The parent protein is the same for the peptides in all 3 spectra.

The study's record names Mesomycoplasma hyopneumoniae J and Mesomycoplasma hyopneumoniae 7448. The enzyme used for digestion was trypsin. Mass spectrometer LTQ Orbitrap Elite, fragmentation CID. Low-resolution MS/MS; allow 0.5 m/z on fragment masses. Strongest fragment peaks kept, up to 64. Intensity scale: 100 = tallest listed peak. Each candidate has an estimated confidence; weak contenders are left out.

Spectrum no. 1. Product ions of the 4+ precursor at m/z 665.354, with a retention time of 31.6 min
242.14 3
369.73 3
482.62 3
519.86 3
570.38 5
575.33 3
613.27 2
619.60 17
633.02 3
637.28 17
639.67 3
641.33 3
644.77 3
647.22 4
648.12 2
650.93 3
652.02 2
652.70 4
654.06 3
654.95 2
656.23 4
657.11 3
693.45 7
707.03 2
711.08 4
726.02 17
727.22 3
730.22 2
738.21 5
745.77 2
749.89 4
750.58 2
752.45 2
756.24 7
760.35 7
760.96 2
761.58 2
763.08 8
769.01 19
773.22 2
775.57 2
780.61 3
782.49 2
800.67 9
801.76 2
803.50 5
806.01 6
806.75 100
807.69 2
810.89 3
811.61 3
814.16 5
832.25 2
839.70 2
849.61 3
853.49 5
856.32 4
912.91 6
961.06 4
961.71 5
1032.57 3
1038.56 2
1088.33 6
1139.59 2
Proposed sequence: LKLEGFDTQKIFVTGQDYNDKAK
Est. probability: 99%
Other possibilities: nothing close
Marked peaks:
y5	575.33
y7	853.49
y9	1038.56
y10	1139.59
y12++	693.45
y13++	749.89
y14++	814.16
y19++	1088.33
y19+++	726.02
y20+++	769.01
y21+++	806.75
b2	242.14
b7	803.50
b9	1032.57
b11++	637.28
b12++	711.08
b15++	839.70
b17++	961.06
y21-H2O+++	800.67
y16+++ or y11++	619.60

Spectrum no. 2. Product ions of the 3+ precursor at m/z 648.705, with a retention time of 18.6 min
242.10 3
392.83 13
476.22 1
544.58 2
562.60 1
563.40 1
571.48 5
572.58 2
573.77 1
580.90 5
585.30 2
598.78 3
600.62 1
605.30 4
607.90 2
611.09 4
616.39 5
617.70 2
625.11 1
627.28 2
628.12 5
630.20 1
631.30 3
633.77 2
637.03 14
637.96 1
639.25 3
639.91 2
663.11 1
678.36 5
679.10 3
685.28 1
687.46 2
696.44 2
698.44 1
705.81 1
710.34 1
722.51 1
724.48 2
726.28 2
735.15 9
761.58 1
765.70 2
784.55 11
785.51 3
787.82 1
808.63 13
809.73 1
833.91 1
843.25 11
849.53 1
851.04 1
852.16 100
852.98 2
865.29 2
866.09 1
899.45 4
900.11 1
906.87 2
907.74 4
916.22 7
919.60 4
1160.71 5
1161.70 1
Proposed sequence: IQSFLTINKDPAGGNKIK
Est. probability: 99%
Other possibilities: nothing close
Marked peaks:
y6	616.39
y7	687.46
y8	784.55
y8++	392.83
y12++	628.12
y13++	678.36
y14++	735.15
y15++	808.63
y16++	852.16
y17++	916.22
y17+++	611.09
b10	1160.71
b10++	580.90
b16++ or y16-H2O++	843.25
b10 isotope	1161.70

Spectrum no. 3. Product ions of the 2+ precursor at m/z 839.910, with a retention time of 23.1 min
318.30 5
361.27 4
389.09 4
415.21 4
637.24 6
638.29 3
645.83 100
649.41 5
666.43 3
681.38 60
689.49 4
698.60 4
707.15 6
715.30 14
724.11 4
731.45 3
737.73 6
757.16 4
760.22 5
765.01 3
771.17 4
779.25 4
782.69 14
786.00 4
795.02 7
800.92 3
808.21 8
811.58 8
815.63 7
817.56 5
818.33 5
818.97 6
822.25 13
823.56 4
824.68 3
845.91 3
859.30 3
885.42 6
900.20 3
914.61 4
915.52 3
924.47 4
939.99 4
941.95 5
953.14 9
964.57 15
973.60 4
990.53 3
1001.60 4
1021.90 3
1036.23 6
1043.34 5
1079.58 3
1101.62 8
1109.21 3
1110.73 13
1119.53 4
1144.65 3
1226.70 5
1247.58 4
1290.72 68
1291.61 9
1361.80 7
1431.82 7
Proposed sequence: GFLAPNDGM(+15.99)AEQAITK
Est. probability: 99%
Other possibilities: nothing close
Marked peaks:
y6	689.49
y9	964.57
y10	1079.58
y12	1290.72
y12++	645.83
y13	1361.80
y13++	681.38
y15++	811.58
b3	318.30
b7	715.30
b10	990.53
b11	1119.53
b12	1247.58
b14	1431.82
b7-NH3	698.60
b10-NH3	973.60
b11-H2O	1101.62
y12 isotope	1291.61

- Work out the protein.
  46 kDa surface antigen (p46, P0C0J8, Mesomycoplasma hyopneumoniae).

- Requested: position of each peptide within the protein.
  IQSFLTINKDPAGGNKIK (260-277), GFLAPNDGMAEQAITK (289-304), LKLEGFDTQKIFVTGQDYNDKAK (305-327).

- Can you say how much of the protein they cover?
  Covered residues: 57/416 (14%).